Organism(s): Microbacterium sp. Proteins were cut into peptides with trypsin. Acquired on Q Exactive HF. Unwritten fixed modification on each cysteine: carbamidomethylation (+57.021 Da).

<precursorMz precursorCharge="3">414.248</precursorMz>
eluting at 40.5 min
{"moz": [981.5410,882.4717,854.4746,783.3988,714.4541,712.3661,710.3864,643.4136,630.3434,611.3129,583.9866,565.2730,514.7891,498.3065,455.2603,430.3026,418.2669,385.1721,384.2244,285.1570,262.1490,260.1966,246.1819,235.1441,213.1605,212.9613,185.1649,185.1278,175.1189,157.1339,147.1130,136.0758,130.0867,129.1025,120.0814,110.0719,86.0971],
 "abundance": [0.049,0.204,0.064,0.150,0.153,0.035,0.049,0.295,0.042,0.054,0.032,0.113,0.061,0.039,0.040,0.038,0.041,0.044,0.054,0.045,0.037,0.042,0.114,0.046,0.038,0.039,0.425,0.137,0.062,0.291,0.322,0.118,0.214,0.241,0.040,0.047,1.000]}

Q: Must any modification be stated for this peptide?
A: No modifications to list.

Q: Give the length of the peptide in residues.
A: 11 residues in total.

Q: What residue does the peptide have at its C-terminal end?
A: Lysine [K].

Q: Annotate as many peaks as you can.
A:
86.0971  imm(L/I)
129.1025  y1-H2O
130.0867  y1-NH3
147.1130  y1
185.1649  a2
213.1605  b2
246.1819  y2
385.1721  PDTA internal
418.2669  y4
498.3065  b4
514.7891  y9^2
630.3434  y6

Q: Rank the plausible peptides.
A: LVERIPDTAVK, probability 99%